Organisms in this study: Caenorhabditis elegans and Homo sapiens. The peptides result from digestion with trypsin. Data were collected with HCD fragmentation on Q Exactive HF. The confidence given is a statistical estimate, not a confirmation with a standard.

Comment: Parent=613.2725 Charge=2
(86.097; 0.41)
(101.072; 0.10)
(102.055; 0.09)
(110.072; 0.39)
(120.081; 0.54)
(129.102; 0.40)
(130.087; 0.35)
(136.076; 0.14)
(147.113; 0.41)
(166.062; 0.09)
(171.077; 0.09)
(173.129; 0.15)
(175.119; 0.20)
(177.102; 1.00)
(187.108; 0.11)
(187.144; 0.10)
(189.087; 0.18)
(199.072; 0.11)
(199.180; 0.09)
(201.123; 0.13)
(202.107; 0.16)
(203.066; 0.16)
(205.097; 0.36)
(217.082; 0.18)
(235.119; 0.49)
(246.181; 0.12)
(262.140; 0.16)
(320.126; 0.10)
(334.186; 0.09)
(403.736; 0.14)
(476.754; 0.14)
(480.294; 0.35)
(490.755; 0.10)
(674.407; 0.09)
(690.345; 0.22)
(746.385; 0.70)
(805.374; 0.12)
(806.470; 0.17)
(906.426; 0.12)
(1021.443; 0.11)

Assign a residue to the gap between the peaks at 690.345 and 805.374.
The gap equals 115.029 and corresponds to aspartate (D), which has a residue mass of 115.027.

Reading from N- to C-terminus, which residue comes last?
Lysine (K).

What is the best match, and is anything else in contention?
GFDTDGSGNIDK
Match confidence: 99%

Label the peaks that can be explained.
a2 at 177.102 | imm(F) at 120.081 | imm(L/I) at 86.097 | y1 at 147.113 | y1-H2O at 129.102 | b2 at 205.097 | y1-NH3 at 130.087 | y7 at 690.345 | int DT at 217.082 | int DT-CO at 189.087 | y2 at 262.140 | y8 at 805.374 | y9 at 906.426 | y10 at 1021.443 | int DT-H2O at 199.072 | b3 at 320.126

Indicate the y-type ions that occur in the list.
y1, y2, y7, y8, y9 and y10.